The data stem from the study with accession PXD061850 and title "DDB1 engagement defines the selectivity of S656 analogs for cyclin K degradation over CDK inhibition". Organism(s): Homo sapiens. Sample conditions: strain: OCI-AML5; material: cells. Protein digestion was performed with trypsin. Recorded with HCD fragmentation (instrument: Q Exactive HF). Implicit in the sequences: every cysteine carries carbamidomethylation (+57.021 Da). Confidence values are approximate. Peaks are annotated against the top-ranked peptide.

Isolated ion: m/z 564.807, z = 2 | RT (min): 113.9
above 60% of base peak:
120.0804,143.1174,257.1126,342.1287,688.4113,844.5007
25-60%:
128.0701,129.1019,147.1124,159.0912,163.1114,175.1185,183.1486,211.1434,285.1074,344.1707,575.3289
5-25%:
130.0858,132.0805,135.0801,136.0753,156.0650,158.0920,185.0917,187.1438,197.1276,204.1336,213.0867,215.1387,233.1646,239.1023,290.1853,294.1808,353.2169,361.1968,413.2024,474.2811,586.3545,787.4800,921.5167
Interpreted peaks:
| m/z | ion |
|---|---|
| 128.0701 | a1 |
| 156.0650 | b1 |
| 158.0920 | y1-NH3 |
| 159.0912 | Imm-W |
| 175.1185 | y1 |
| 187.1438 | LT-CO internal |
| 197.1276 | LT-H2O internal |
| 215.1387 | LT internal |
| 257.1126 | a2 |
| 285.1074 | b2 |
| 342.1287 | b3 |
| 344.1707 | y2-NH3 |
| 361.1968 | y2 |
| 474.2811 | y3 |
| 575.3289 | y4 |
| 688.4113 | y5 |
| 787.4800 | y6 |
| 844.5007 | y7 |
Proposed sequence: (+26)-EEGVLTLWR
Probability: 90%
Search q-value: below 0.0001 | Measured neutral mass: 1127.599 Da